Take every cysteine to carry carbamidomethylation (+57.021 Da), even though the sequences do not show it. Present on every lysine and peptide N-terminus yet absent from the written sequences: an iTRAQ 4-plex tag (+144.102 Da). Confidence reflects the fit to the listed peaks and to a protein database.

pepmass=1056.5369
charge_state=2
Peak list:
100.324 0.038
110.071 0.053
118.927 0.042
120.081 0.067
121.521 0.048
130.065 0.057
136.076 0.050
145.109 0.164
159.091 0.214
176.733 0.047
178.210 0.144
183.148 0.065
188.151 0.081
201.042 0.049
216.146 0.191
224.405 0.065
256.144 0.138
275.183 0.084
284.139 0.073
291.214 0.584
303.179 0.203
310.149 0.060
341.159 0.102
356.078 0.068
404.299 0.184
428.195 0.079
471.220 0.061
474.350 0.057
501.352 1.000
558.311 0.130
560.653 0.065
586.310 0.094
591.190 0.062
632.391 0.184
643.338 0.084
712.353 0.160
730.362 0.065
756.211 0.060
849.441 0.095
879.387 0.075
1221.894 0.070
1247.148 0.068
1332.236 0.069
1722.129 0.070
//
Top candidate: ASPWGSFMGTWQMPLK - 99%
Modified residues: only the fixed ones; Elemental formula: C93[13C]6H146N22[15N]2O23S2; Calculated monoisotopic mass: 2111.0576 Da; Intensity explained: 72%; Bonds covered: 9 of 15; Protein match: Protein Flattop (Cfap126, Q6P8X9); Taxon: Mus musculus
Peak assignments:
501.352  y3
291.214  y1
159.091  W immonium
303.179  b2
216.146  b1
404.299  y2
632.391  y4
145.109  cleaved tag
712.353  b6-H2O
256.144  internal-PW-CO
558.311  a4
341.159  internal-PWG
586.310  b4
643.338  b5
275.183  a2
188.151  a1
428.195  internal-SPWG
284.139  internal-PW
120.081  F immonium
730.362  b6

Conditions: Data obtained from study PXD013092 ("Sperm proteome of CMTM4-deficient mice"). The sample originates from Mus musculus. Recorded for this sample: material: sperm; itraq mix: Cmtm4 knockout and wild type. The proteins underwent trypsin digestion. Instrument: Q Exactive.